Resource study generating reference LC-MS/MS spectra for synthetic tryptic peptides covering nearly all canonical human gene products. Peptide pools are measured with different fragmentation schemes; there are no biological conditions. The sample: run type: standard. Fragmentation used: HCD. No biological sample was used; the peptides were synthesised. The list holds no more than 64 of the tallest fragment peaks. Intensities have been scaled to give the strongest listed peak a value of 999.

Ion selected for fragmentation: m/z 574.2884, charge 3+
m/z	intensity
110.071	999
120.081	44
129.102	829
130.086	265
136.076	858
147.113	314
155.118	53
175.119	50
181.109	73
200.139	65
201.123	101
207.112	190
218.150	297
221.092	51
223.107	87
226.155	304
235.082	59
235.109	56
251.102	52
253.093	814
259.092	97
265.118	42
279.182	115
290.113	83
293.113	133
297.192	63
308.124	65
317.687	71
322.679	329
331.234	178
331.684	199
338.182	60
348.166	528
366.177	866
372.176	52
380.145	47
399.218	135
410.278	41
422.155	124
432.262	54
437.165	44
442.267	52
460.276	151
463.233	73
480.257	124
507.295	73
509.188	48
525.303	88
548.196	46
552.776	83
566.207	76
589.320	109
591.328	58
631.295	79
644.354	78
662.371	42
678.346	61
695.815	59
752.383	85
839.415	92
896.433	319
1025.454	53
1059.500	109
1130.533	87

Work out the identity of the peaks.
147.113: y1 | 218.150: y2 | 331.234: y3 | 460.276: y4 | 589.320: y5 | 752.383: y6 | 839.415: y7 | 896.433: y8 | 1059.500: y9 | 1130.533: y10 | 678.346: y12++ | 253.093: b2 | 366.177: b3 | 463.233: b4 | 591.328: b5 | 331.684: b6++ | 631.295: b11++ | 695.815: b12++ | 129.102: y1-H2O | 130.086: y1-NH3 | 200.139: y2-H2O | 201.123: y2-NH3 | 442.267: y4-H2O | 235.082: b2-H2O | 348.166: b3-H2O | 644.354: b6-H2O | 322.679: b6-H2O++ | 338.182: a3 | 207.112: internal AY-CO | 221.092: internal YG | 223.107: internal SY-CO | 226.155: internal PK | 235.109: internal AY | 251.102: internal SY | 259.092: internal EE | 265.118: internal YE-CO | 290.113: internal YGS-H2O | 293.113: internal YE | 297.192: internal PKA | 308.124: internal YGS | 372.176: internal EEL | 380.145: internal SYE | 410.278: internal IPKA | 422.155: internal YEE | 437.165: internal GSYE | 509.188: internal SYEE | 110.071: imm. H | 136.076: imm. Y

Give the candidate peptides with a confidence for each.
HDIPKAYGSYEELAK (high, 99%)

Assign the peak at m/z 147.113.
The peak at m/z 147.113 comes from y1, that is, the last residue (K), charge 1+.

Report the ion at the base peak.
The peak at m/z 110.071 belongs to imm. H, i.e. the immonium ion of histidine.